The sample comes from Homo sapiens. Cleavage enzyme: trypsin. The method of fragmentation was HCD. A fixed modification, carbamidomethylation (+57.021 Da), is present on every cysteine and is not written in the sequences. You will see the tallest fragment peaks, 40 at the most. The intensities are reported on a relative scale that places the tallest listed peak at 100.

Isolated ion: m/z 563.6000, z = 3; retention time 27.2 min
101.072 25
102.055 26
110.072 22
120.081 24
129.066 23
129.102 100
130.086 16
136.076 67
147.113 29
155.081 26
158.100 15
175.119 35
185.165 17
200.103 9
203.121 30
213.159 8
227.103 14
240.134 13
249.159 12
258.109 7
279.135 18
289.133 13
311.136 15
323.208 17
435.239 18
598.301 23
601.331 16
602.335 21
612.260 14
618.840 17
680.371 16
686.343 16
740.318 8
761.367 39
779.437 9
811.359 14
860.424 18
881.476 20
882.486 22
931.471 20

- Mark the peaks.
  147.113,y1+ +K
435.239,y3+ +CK
598.301,y4+ +Y
761.367,y5+ +Y
931.471,y7+ +AV
200.103,b2+ +QA
129.102,y1-H2O+
130.086,y1-NH3+
612.260,b6-H2O+
740.318,b7-H2O+
811.359,b8-H2O+
101.072,a1+
102.055,imm(E)
136.076,imm(Y)

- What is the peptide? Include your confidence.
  {"QADSVEQAVYYCKK": 0.90}

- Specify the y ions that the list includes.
  y1, y3, y4, y5 and y7.